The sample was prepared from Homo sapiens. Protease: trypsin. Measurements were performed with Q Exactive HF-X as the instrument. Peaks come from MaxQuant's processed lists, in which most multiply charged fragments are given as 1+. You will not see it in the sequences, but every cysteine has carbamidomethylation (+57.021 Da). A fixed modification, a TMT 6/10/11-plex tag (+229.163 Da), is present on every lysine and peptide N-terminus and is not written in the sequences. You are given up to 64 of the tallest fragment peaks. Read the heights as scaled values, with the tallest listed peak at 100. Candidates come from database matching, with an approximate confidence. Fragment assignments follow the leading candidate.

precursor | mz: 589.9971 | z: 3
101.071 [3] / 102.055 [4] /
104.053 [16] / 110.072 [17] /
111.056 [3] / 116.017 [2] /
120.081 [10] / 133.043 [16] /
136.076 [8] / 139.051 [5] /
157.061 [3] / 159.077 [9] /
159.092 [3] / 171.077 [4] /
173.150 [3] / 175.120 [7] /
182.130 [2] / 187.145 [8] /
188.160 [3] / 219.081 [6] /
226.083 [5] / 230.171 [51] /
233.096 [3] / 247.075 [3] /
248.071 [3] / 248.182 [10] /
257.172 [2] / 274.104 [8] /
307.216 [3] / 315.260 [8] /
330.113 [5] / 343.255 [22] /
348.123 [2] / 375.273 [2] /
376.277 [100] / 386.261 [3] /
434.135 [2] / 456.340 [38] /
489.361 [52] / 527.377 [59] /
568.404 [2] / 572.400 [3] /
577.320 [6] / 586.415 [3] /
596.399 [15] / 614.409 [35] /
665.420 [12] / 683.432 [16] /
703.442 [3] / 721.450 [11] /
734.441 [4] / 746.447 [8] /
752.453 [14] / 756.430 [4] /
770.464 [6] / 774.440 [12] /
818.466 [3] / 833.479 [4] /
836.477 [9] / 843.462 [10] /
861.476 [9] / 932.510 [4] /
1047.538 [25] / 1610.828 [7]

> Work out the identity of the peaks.
y1 = 376.277, y2 = 489.361, y4 = 721.450, y5 = 836.477, b1 = 343.255, b2 = 456.340, b3 = 527.377, b4 = 614.409, b5 = 774.440, b6 = 861.476, b7 = 932.510, b8 = 1047.538, y3-H2O = 572.400, y4-H2O = 703.442, y5-H2O = 818.466, b4-H2O = 596.399, b5-H2O = 756.430, b6-H2O = 843.462, a1 = 315.260, a4 = 586.415, a5 = 746.447, a6 = 833.479, int AS = 159.077, int DM-CO = 219.081, int MT = 233.096, int DM = 247.075, int SC = 248.071, int SAD = 274.104, int DMT-H2O = 330.113, int DMT = 348.123, int CSAD = 434.135, imm M = 104.053, imm C(cam) = 133.043, intact tag = 230.171

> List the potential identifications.
LLASCSADMTIK - 0.99

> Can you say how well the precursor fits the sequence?
With a calculated m/z of 589.9965, the error comes to +1.0 ppm.